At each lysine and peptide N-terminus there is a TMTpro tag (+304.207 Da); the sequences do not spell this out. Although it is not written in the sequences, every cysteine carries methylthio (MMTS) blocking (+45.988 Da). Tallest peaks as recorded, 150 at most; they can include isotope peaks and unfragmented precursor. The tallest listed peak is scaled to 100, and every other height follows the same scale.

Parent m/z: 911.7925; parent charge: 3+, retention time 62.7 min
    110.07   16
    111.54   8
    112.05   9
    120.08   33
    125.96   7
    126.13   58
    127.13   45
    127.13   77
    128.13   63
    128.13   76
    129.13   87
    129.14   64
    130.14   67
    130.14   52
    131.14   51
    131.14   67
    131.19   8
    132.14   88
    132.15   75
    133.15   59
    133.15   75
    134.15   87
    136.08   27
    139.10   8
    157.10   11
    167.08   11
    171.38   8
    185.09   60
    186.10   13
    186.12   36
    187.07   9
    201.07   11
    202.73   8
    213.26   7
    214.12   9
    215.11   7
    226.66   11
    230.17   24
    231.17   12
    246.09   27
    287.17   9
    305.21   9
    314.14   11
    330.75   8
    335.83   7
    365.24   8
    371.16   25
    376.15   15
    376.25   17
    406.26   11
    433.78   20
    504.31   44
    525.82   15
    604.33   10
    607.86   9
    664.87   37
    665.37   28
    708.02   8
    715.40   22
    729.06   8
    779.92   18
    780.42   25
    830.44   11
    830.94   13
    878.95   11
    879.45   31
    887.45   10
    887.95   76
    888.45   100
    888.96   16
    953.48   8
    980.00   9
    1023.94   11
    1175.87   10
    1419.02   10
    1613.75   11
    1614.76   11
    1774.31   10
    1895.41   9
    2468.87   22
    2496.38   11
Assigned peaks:
126.13	tag reporter
127.13	tag reporter
127.13	tag reporter
128.13	tag reporter
128.13	tag reporter
129.13	tag reporter
129.14	tag reporter
130.14	tag reporter
130.14	tag reporter
131.14	tag reporter
131.14	tag reporter
132.14	tag reporter
132.15	tag reporter
133.15	tag reporter
133.15	tag reporter
134.15	tag reporter
136.08	immonium Y
231.17	y(2)
305.21	intact tag
314.14	internal-TDP
371.16	internal-PSEG
406.26	a(1)
433.78	b(2)^2+
525.82	b(4)^2+
664.87	b(6)^2+
665.37	b(6)^2+ M+1
715.40	b(7)^2+
779.92	b(8)^2+
780.42	b(8)^2+ M+1
830.44	b(9)^2+
830.94	b(9)^2+ M+1
878.95	b(10)-H2O^2+
887.95	b(10)^2+
888.45	b(10)^2+ M+1
888.96	b(10)^2+ M+2
980.00	b(12)^2+
Suggested sequence: EKPSYDTETDPSEGLMNVL
Match confidence: 99%
Mods: only the fixed ones; Chemical formula: C106[13C]14H191N23[15N]4O42S; Calculated monoisotopic mass: 2732.3712 Da; Backbone bonds with an ion: 9 of 18; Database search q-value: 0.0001; From protein: Calcyclin-binding protein (CACYBP, Q9HB71); Protein positions: 177-195; Measured neutral mass: 2732.356 Da; Peptide ends: one end was not made by the enzyme

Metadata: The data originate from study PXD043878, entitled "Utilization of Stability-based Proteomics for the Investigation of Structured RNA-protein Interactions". The sample was taken from Homo sapiens. Recorded for this sample: strain: LNCaP; material: nuclear lysate. The proteins were cleaved with trypsin. Tandem mass spectra were obtained on Orbitrap Exploris 480 by means of HCD fragmentation.